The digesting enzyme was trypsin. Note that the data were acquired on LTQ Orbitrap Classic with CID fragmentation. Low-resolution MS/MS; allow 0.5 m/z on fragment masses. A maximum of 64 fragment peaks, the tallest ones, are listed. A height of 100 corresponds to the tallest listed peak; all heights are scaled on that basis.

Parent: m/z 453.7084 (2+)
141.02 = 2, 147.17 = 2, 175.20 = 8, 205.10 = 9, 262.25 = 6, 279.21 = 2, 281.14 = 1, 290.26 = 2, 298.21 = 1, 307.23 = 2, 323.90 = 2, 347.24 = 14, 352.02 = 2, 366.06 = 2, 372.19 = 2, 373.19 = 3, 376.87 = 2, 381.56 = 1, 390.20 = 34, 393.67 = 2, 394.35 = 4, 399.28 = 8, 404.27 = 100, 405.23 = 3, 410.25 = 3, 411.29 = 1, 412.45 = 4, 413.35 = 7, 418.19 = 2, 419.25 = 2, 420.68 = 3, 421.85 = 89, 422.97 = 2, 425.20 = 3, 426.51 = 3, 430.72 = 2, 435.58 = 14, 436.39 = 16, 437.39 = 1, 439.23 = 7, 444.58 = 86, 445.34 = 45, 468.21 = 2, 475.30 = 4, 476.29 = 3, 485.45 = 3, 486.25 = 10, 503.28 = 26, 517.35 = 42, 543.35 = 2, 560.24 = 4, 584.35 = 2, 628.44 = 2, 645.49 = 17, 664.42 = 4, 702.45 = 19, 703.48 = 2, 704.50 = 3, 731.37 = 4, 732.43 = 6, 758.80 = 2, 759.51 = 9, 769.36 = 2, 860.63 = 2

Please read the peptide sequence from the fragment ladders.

Neutral precursor mass: 905.402 Da, from m/z 453.7084 at charge 2+.

y ladder (C-terminus first), start = water + proton (19.018):
y1 175.20: +156.18 = R
y2 290.26: +115.06 = D
y3 347.24: +56.98 = G
y4 404.27: +57.03 = G
y5 517.35: +113.08 = L/I
y6 645.49: +128.14 = K/Q
y7 702.45: +56.96 = G
y8 759.51: +57.06 = G
Whole peptide (MH+) minus the last y ion: 146.90 = a mass that would fit F, or M(+15.99)

The b series goes from the N-terminus, and its starting value is a proton (1.007):
b2 205.10: +204.09 = possibly C + T, or F + G, or G + M(+15.99)
b3 262.25: +57.15 = G
b4 390.20: +127.95 = K/Q
b5 503.28: +113.08 = L/I
b6 560.24: +56.96 = G
b8 732.43: +172.19 = possibly A + T, or D + G
MH+ less water exceeds the last b ion by 155.97, corresponding to R

These singly charged ions give only part of the sequence: (146.90 Da)GG(K/Q)LGGDR. L = Leu or Ile.

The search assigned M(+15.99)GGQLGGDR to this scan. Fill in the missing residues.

146.90: M(+15.99), 147.035 by calculation
Total: 905.403 Da calculated, 905.402 Da from the precursor.

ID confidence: 99%
Peak identities: y1+ = 175.20, b2+ = 205.10, b3+ = 262.25, y2+ = 290.26, y3+ = 347.24, b4-NH3+ = 373.19, b4+ = 390.20, y4+ = 404.27, y4+ M+1 = 405.23, parent-H2O++ = 444.58, a5+ = 475.30, b5-NH3+ = 486.25, b5+ = 503.28, y5+ = 517.35, b6+ = 560.24, y6-NH3+ = 628.44, y6+ = 645.49, y7+ = 702.45, y7+ M+1 = 703.48, b8+ = 732.43, y8+ = 759.51